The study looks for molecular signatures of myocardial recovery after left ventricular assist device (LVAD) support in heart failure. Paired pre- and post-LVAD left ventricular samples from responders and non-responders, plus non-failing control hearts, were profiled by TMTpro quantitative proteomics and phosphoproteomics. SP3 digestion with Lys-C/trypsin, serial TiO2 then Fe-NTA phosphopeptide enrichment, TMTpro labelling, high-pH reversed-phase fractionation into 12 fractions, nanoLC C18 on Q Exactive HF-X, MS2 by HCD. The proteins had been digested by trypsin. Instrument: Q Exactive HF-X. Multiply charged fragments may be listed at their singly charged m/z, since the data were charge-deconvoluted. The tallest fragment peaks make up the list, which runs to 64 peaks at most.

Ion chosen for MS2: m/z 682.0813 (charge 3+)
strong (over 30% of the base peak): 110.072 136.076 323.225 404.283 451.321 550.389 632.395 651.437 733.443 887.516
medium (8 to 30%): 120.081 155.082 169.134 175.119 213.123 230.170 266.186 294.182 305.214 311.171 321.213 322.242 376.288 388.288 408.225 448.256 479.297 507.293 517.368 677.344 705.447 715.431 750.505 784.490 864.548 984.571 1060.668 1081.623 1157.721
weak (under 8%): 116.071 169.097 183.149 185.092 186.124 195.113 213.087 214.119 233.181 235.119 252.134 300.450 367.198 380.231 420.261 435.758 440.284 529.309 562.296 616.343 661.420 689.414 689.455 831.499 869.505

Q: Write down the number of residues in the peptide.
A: A total of 14 residues.

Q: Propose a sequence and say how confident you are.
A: [TMTpro]-VLDTPGPPVNVTVK[TMTpro] (99%)

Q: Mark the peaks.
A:
- PG internal, 155.08
- VN-CO internal, 186.12
- PP internal, 195.11
- VN internal, 214.12
- PGP internal, 252.13
- PPV internal, 294.18
- tag ion, 305.21
- PVN internal, 311.17
- a1, 376.29
- b1, 404.28
- PPVN internal, 408.23
- PGPPV internal, 448.26
- y1, 451.32
- PPVNV internal, 507.29
- b2, 517.37
- y2, 550.39
- PGPPVN internal, 562.30
- b3, 632.40
- y3, 651.44
- a4, 705.45
- b4-H2O, 715.43
- b4, 733.44
- y4, 750.51
- y5, 864.55
- b6-H2O, 869.51
- b6, 887.52
- b7, 984.57
- y7, 1060.67
- b8, 1081.62
- y8, 1157.72

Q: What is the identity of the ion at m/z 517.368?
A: Identity of m/z 517.368: b2 - the first 2 residues (VL), charge 1+.

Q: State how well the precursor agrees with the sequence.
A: Compared with the calculated m/z (682.0815), the error amounts to -0.2 ppm.